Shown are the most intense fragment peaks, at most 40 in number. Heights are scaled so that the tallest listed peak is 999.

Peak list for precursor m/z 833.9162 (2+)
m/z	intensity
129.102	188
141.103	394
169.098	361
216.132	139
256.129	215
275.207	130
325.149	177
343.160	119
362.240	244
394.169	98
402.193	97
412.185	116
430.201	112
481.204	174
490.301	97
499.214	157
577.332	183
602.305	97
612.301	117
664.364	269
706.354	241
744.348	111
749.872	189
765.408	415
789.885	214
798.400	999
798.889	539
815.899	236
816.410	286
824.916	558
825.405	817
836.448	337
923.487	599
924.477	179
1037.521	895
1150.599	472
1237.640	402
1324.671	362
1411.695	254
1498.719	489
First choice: APSSSSLNSATSSQSKK, 99%
Precursor neutral mass: 1665.818 Da | Stretches of unproven order: none
Ion assignments: [(275.207, "y2"), (362.240, "y3"), (490.301, "y4"), (577.332, "y5"), (664.364, "y6"), (765.408, "y7"), (836.448, "y8"), (923.487, "y9"), (1037.521, "y10"), (1150.599, "y11"), (1237.640, "y12"), (1324.671, "y13"), (1411.695, "y14"), (706.354, "y14++"), (1498.719, "y15"), (749.872, "y15++"), (798.400, "y16++"), (169.098, "b2"), (256.129, "b3"), (343.160, "b4"), (430.201, "b5"), (744.348, "b8"), (129.102, "y1-H2O"), (789.885, "y16-NH3++"), (325.149, "b4-H2O"), (412.185, "b5-H2O"), (499.214, "b6-H2O"), (612.301, "b7-H2O"), (141.103, "a2"), (824.916, "p-H2O++"), (825.405, "p-NH3++"), (216.132, "int(SK)")]

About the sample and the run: The sample: run type: standard. Ion dissociation was performed by HCD. Sample: chemically synthesised peptides.